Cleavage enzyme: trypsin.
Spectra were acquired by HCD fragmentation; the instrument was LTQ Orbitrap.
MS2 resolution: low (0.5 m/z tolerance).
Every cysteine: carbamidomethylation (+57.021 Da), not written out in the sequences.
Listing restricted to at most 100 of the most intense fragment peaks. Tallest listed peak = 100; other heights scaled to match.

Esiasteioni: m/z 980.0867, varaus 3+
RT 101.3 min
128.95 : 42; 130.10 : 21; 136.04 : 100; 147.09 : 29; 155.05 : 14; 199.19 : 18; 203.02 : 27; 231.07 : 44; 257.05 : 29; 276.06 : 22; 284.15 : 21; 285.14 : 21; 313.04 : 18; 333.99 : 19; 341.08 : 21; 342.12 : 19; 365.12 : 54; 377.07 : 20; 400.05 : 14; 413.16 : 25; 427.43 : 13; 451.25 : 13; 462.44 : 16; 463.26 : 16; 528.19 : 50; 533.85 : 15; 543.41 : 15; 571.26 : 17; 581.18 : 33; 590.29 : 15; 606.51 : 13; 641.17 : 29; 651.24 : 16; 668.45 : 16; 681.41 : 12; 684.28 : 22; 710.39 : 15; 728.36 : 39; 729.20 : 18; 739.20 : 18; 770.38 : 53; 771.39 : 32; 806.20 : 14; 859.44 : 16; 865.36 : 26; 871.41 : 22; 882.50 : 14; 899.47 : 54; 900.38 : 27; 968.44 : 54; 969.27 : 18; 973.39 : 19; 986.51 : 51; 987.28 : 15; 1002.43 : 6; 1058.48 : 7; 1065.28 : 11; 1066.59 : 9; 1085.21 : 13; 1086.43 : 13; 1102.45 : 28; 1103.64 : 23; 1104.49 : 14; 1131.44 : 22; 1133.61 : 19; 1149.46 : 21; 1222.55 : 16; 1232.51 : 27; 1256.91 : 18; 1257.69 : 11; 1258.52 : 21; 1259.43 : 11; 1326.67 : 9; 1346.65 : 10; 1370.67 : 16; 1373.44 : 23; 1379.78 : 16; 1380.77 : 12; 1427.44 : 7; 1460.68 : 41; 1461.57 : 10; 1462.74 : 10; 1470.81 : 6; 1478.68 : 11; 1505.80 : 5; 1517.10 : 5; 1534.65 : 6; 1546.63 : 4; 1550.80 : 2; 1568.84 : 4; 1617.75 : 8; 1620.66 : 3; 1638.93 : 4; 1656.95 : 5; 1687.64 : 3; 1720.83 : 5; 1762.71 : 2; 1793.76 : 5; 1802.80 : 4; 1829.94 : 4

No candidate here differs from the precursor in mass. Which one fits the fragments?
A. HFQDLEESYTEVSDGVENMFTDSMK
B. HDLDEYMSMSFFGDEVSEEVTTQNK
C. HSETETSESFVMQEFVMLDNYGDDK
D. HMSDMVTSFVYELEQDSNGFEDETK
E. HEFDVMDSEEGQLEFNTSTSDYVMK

A, namely HFQDLEESYTEVSDGVENMFTDSMK. The b and y ions that match come to 21 for A, 2 for B, 3 for C, 8 for D and 4 for E.

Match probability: 99%
Peak annotations: 128.95 = y1-18 | 136.04 = Imm-Y | 147.09 = y1 | 257.05 = a2 | 285.14 = b2 | 365.12 = y3 | 413.16 = b3 | 463.26 = y4-17 | 528.19 = b4 | 581.18 = y5 | 641.17 = b5 | 710.39 = y6-18 | 728.36 = y6 | 729.20 = y6 isotope | 770.38 = b6 | 771.39 = b6 isotope | 859.44 = y7 | 871.41 = a7 | 899.47 = b7 | 900.38 = b7 isotope | 973.39 = y8 | 986.51 = b8 | 1085.21 = y19^2 | 1102.45 = y9 | 1103.64 = y9 isotope | 1131.44 = b9-18 | 1149.46 = b9 or y20^2 | 1222.55 = a10 | 1232.51 = b10-18 | 1258.52 = y11 | 1259.43 = y11 isotope | 1373.44 = y12 | 1460.68 = y13 | 1461.57 = y13 isotope | 1478.68 = b12